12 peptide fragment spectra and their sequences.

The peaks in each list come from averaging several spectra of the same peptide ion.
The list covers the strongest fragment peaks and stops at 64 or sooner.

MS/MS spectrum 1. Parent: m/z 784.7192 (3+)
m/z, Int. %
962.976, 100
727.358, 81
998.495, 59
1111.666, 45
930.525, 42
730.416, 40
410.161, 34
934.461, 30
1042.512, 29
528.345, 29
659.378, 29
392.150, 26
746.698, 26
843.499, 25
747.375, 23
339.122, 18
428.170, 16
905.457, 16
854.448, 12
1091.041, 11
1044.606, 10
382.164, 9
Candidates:
1. DGPSAGC[Carbamidomethyl]TMITSMLSLAMGKPVK, strong, 90%
Intensity explained: 73% | Bonds covered: 10 of 22 | Species: Zea mays
Fragment annotation:
m/z 339.122: b4-H2O
m/z 410.161: b5-H2O
m/z 428.170: b5
m/z 528.345: y5
m/z 659.378: y6
m/z 727.358: y21(3+)
m/z 730.416: y7
m/z 843.499: y8
m/z 854.448: y16(2+)
m/z 930.525: y9
m/z 934.461: y17(2+)
m/z 962.976: y18(2+)
m/z 998.495: y19(2+)

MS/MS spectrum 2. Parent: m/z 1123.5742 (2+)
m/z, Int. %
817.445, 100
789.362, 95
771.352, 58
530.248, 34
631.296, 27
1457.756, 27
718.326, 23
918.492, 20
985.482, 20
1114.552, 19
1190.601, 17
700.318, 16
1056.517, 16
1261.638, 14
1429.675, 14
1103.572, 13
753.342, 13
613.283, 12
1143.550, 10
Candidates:
1. AASSGGVTSAPVASGQTPPSYVVR, strong, 90%
Intensity explained: 98% | Bonds covered: 9 of 23
Fragment annotation:
m/z 530.248: b7
m/z 613.283: b8-H2O
m/z 631.296: b8
m/z 700.318: b9-H2O
m/z 718.326: b9
m/z 771.352: b10-H2O
m/z 789.362: b10
m/z 817.445: y7
m/z 918.492: y8
m/z 985.482: b12
m/z 1056.517: b13
m/z 1103.572: y10
m/z 1114.552: prec-H2O(2+)
m/z 1143.550: b14
m/z 1190.601: y11
m/z 1261.638: y12
m/z 1429.675: b17
m/z 1457.756: y14

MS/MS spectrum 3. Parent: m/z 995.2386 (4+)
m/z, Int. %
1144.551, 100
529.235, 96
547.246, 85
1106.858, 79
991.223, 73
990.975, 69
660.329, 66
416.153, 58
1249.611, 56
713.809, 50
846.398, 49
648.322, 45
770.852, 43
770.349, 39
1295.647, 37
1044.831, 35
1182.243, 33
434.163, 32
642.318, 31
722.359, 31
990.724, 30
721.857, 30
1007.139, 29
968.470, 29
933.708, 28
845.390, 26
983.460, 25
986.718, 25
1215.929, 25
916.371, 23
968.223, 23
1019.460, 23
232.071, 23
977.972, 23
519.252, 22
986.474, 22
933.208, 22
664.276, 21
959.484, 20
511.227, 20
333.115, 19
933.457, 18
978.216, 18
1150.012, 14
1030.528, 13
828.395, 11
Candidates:
1. AC[Carbamidomethyl]TTIIWIASALHAAVNFGQYPYC[Carbamidomethyl]GYHPNRPSVSR, strong, 90%
Intensity explained: 68% | Bonds covered: 11 of 34
Fragment annotation:
m/z 232.071: b2
m/z 333.115: b3
m/z 416.153: b4-H2O
m/z 434.163: b4
m/z 519.252: a5
m/z 529.235: b5-H2O
m/z 547.246: b5
m/z 642.318: b6-H2O
m/z 660.329: b6
m/z 828.395: b7-H2O
m/z 845.390: y14(2+)
m/z 846.398: b7
m/z 959.484: b8
m/z 983.460: y26(3+)
m/z 990.724: prec-H2O(4+)
m/z 990.975: prec-H2O(4+) iso1
m/z 991.223: prec-H2O(4+) iso2
m/z 1007.139: y27(3+)
m/z 1019.460: y17(2+)
m/z 1030.528: b9
m/z 1044.831: y28(3+)
m/z 1106.858: y29(3+)
m/z 1144.551: y30(3+)
m/z 1150.012: y19(2+)
m/z 1182.243: y31(3+)
m/z 1215.929: y32(3+)
m/z 1249.611: y33(3+)

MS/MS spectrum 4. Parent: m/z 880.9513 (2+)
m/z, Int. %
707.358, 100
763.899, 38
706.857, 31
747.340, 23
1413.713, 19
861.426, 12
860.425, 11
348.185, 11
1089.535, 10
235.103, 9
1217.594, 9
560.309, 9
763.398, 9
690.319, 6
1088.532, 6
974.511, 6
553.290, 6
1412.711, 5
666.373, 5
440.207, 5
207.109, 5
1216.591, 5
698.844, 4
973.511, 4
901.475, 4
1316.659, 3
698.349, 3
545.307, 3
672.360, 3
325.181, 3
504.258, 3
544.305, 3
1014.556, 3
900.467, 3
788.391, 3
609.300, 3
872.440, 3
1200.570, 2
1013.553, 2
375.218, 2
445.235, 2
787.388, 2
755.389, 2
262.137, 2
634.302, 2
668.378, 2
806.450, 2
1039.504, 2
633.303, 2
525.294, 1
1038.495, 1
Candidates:
1. AYLPVQ[Deamidated]DLLGGEEIDK, very strong, 99%
Intensity explained: 72% | Bonds covered: 13 of 15
Fragment annotation:
m/z 207.109: a2
m/z 235.103: b2
m/z 262.137: y2
m/z 348.185: b3
m/z 375.218: y3
m/z 445.235: b4
m/z 504.258: y4
m/z 544.305: b5
m/z 609.300: y11(2+)
m/z 633.303: y5
m/z 690.319: y6
m/z 698.349: y13-H2O(2+)
m/z 698.844: y13-NH3(2+)
m/z 707.358: y13(2+)
m/z 747.340: y7
m/z 755.389: y14-NH3(2+)
m/z 763.899: y14(2+)
m/z 788.391: b7
m/z 860.425: y8
m/z 861.426: y8 iso1
m/z 872.440: prec-NH3(2+)
m/z 901.475: b8
m/z 973.511: y9
m/z 1014.556: b9
m/z 1088.532: y10
m/z 1200.570: y11-NH3
m/z 1217.594: y11
m/z 1316.659: y12
m/z 1413.713: y13

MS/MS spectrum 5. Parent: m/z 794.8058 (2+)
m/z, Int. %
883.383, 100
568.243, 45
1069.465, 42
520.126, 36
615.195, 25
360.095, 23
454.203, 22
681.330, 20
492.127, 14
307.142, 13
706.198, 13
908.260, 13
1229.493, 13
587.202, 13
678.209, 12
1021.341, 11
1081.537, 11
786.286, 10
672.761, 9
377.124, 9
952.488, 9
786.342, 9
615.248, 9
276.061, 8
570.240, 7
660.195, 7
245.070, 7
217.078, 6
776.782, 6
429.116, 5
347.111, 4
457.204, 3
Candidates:
1. DEDC[Carbamidomethyl]WSDINFC[Carbamidomethyl]K, very strong, 99%
Intensity explained: 81% | Bonds covered: 8 of 11
Fragment annotation:
m/z 217.078: a2
m/z 245.070: b2
m/z 276.061: internal DC[Carbamidomethyl]
m/z 307.142: y2
m/z 347.111: internal C[Carbamidomethyl]W
m/z 360.095: b3
m/z 454.203: y3
m/z 492.127: a4
m/z 520.126: b4
m/z 568.243: y4
m/z 615.248: y9(2+)
m/z 672.761: y10(2+)
m/z 678.209: a5
m/z 681.330: y5
m/z 706.198: b5
m/z 786.286: prec-NH3(2+)
m/z 883.383: y7
m/z 908.260: b7
m/z 1021.341: b8
m/z 1069.465: y8
m/z 1229.493: y9

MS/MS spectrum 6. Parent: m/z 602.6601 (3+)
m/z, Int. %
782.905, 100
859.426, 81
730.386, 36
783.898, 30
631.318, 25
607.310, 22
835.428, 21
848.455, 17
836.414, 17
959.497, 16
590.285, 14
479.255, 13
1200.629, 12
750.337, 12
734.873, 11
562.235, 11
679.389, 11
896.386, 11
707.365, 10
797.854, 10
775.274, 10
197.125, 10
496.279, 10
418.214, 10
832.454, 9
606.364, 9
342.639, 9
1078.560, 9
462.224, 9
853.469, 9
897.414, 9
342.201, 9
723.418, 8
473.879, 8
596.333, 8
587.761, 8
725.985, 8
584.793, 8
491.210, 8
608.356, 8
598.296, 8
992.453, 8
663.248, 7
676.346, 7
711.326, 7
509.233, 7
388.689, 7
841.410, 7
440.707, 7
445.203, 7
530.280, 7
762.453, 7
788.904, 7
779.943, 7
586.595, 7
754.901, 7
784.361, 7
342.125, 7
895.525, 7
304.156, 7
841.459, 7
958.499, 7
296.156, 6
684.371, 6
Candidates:
1. AAVPPAVNQVEVNVGWR, very strong, 99%
Intensity explained: 42% | Bonds covered: 8 of 16
Fragment annotation:
m/z 418.214: y3
m/z 479.255: internal PPAVN
m/z 606.364: b7
m/z 607.310: internal PPAVNQ
m/z 631.318: y5
m/z 730.386: y6
m/z 782.905: y14(2+)
m/z 832.454: y15(2+)
m/z 841.410: y7-H2O
m/z 848.455: b9
m/z 859.426: y7
m/z 958.499: y8
m/z 1200.629: y10

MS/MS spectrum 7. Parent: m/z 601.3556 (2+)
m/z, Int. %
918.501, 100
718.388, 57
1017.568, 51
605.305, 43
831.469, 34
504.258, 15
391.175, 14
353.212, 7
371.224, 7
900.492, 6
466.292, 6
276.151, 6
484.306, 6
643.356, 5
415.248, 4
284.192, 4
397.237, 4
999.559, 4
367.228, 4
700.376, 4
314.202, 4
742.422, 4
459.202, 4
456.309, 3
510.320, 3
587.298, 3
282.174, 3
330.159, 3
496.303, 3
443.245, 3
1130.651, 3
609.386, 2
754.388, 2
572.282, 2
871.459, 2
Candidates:
1. ALVSLLTLDEK, very strong, 99%
Intensity explained: 92% | Bonds covered: 9 of 10
Fragment annotation:
m/z 276.151: y2
m/z 284.192: b3
m/z 314.202: internal SLL
m/z 330.159: internal TLD
m/z 353.212: b4-H2O
m/z 371.224: b4
m/z 391.175: y3
m/z 415.248: internal SLLT
m/z 443.245: internal LTLD
m/z 456.309: a5
m/z 459.202: internal TLDE
m/z 466.292: b5-H2O
m/z 484.306: b5
m/z 504.258: y4
m/z 587.298: y5-H2O
m/z 605.305: y5
m/z 700.376: y6-H2O
m/z 718.388: y6
m/z 831.469: y7
m/z 900.492: y8-H2O
m/z 918.501: y8
m/z 999.559: y9-H2O
m/z 1017.568: y9
m/z 1130.651: y10

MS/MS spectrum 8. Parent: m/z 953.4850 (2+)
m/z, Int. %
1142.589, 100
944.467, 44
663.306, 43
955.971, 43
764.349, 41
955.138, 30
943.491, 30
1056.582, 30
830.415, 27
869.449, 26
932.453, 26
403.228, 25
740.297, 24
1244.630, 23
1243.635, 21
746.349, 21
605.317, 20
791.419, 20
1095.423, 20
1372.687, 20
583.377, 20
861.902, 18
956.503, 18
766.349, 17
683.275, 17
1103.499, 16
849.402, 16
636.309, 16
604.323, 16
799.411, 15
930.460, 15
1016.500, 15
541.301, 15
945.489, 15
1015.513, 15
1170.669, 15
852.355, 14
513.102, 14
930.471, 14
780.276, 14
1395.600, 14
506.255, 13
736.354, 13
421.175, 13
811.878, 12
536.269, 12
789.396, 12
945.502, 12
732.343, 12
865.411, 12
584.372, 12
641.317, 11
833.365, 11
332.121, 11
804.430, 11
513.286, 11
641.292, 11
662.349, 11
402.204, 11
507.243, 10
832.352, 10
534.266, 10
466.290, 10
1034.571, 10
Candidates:
1. ALFAMETPISLEAEDIR, strong, 90%
Intensity explained: 32% | Bonds covered: 6 of 16
Fragment annotation:
m/z 332.121: internal AME
m/z 403.228: b4
m/z 534.266: b5
m/z 663.306: b6
m/z 732.343: y6
m/z 736.354: a7
m/z 746.349: b7-H2O
m/z 764.349: b7
m/z 932.453: y8
m/z 944.467: prec-H2O(2+)
m/z 1142.589: y10
m/z 1243.635: y11
m/z 1244.630: y11 iso1

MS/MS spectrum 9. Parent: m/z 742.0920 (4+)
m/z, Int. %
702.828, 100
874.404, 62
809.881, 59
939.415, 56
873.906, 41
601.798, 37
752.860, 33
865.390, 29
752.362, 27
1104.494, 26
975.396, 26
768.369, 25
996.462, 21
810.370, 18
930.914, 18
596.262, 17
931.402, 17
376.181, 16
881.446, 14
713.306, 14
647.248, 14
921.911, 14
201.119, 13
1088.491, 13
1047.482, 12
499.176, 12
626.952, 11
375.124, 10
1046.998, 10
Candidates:
1. DLFYGYDTLMENVSDPSHIEFAHHK, strong, 90%
Intensity explained: 74% | Bonds covered: 10 of 24
Fragment annotation:
m/z 201.119: a2
m/z 375.124: internal MEN
m/z 376.181: b3
m/z 499.176: internal YGYD
m/z 596.262: b5
m/z 601.798: y10(2+)
m/z 702.828: y12(2+)
m/z 752.362: y13(2+)
m/z 752.860: y13(2+) iso1
m/z 768.369: y6
m/z 865.390: y15-NH3(2+)
m/z 873.906: y15(2+)
m/z 874.404: y15(2+) iso1
m/z 881.446: y7
m/z 930.914: y16-NH3(2+)
m/z 931.402: y16-NH3(2+) iso1
m/z 939.415: y16(2+)
m/z 975.396: b8
m/z 1088.491: b9

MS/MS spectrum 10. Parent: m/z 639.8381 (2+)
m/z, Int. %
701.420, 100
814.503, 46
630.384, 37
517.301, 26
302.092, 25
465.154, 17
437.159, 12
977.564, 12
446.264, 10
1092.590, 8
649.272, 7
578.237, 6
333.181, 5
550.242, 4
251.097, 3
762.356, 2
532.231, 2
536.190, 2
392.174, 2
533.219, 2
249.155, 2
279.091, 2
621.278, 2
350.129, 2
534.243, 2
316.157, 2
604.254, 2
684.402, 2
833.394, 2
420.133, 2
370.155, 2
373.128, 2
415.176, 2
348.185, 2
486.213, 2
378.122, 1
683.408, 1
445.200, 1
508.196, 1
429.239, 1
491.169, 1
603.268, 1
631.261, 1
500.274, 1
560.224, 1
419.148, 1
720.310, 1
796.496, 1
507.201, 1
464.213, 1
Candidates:
1. DADYIALALSAR, very strong, 99%
Intensity explained: 91% | Bonds covered: 8 of 11
Fragment annotation:
m/z 251.097: internal DY-CO
m/z 279.091: internal DY
m/z 302.092: b3
m/z 316.157: y3-NH3
m/z 333.181: y3
m/z 348.185: internal YIA
m/z 350.129: internal ADY
m/z 392.174: internal DYI
m/z 429.239: y4-NH3
m/z 437.159: a4
m/z 446.264: y4
m/z 465.154: b4
m/z 500.274: y5-NH3
m/z 517.301: y5
m/z 550.242: a5
m/z 560.224: b5-H2O
m/z 578.237: b5
m/z 621.278: a6
m/z 630.384: y6
m/z 631.261: b6-H2O
m/z 649.272: b6
m/z 683.408: y7-H2O
m/z 701.420: y7
m/z 762.356: b7
m/z 796.496: y8-H2O
m/z 814.503: y8
m/z 833.394: b8
m/z 977.564: y9
m/z 1092.590: y10

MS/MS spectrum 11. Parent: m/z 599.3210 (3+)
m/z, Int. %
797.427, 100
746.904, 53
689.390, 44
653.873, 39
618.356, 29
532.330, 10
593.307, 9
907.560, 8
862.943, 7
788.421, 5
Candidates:
1. AMTDAAGDRPVILVNPR, very strong, 99%
Intensity explained: 100% | Bonds covered: 8 of 16
Fragment annotation:
m/z 532.330: y9(2+)
m/z 593.307: prec-H2O(3+)
m/z 618.356: y11(2+)
m/z 653.873: y12(2+)
m/z 689.390: y13(2+)
m/z 746.904: y14(2+)
m/z 788.421: y15-H2O(2+)
m/z 797.427: y15(2+)
m/z 862.943: y16(2+)
m/z 907.560: y8

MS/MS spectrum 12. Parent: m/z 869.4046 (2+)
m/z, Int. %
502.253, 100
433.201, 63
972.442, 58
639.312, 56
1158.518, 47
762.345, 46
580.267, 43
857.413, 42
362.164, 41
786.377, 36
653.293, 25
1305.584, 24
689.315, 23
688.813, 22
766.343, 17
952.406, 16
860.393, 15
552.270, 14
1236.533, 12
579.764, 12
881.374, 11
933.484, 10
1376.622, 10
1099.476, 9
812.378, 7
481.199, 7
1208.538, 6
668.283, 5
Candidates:
1. DVFAFWDAFHPTER, very strong, 99%
Intensity explained: 96% | Bonds covered: 9 of 13
Fragment annotation:
m/z 362.164: b3
m/z 433.201: b4
m/z 502.253: y4
m/z 552.270: a5
m/z 579.764: y9(2+)
m/z 580.267: b5
m/z 639.312: y5
m/z 653.293: y10(2+)
m/z 688.813: y11(2+)
m/z 689.315: y11(2+) iso1
m/z 762.345: y12(2+)
m/z 766.343: b6
m/z 786.377: y6
m/z 857.413: y7
m/z 860.393: prec-H2O(2+)
m/z 881.374: b7
m/z 952.406: b8
m/z 972.442: y8
m/z 1099.476: b9
m/z 1158.518: y9
m/z 1208.538: a10
m/z 1236.533: b10
m/z 1305.584: y10
m/z 1376.622: y11

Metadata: Organism: Zea mays. Fragmentation used: CID.